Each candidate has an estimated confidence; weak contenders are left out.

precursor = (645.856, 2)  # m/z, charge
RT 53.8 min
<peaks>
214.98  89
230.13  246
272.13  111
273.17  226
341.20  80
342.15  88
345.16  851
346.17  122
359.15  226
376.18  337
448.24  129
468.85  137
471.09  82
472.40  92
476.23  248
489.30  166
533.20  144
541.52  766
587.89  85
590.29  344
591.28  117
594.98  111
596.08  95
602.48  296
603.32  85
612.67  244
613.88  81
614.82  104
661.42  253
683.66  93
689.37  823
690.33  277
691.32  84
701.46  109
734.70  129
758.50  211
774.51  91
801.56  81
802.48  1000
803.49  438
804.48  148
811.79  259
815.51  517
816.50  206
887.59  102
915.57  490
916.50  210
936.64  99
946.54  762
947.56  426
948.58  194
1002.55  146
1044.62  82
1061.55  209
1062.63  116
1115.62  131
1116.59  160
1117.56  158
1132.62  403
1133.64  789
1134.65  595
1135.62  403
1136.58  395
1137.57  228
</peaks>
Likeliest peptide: [+229.1629]-DMGGVLISGGR
Confidence in the match: 99%
Chemical formula: C51[13C]4H96N15[15N]O17S
Theoretical neutral mass: 1289.6965 Da
Explained intensity: 56%
Bond coverage: 9 of 10
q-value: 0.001
Protein match: Mg-protoporphyrin IX chelatase (PECAL_2P21940, A0A8J2X0B4)
Residues: 88-98
Organism: Pelagomonas calceolata
Order not shown by the fragments: none
Peaks accounted for: 272.13 is y(3)-NH3+, 345.16 is b(1)+, 359.15 is y(4)-NH3+, 376.18 is y(4)+, 448.24 is a(2)+, 476.23 is b(2)+, 489.30 is y(5)+, 533.20 is b(3)+, 590.29 is b(4)+, 591.28 is b(4)+ iso1, 602.48 is y(6)+, 603.32 is y(6)+ iso1, 661.42 is a(5)+, 689.37 is b(5)+, 690.33 is b(5)+ iso1, 701.46 is y(7)+, 758.50 is y(8)+, 774.51 is a(6)+, 802.48 is b(6)+, 803.49 is b(6)+ iso1, 815.51 is y(9)+, 816.50 is y(9)+ iso1, 887.59 is a(7)+, 915.57 is b(7)+, 916.50 is b(7)+ iso1, 946.54 is y(10)+, 947.56 is y(10)+ iso1, 1002.55 is b(8)+, 1116.59 is b(10)+

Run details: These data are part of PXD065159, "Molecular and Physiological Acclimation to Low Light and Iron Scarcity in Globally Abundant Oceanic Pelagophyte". The sample was prepared from Pelagomonas calceolata. Recorded for this sample: strain: CCMP1756; material: cells; medium: Aquil synthetic seawater; mixed conditions: iron replete, deplete and resupply at high and low light, day and night, plus pooled reference; fraction: 10. The proteins underwent trypsin digestion. Measured on LTQ Orbitrap Velos (CID). Fragment masses are of low resolution, good to about 0.5 m/z.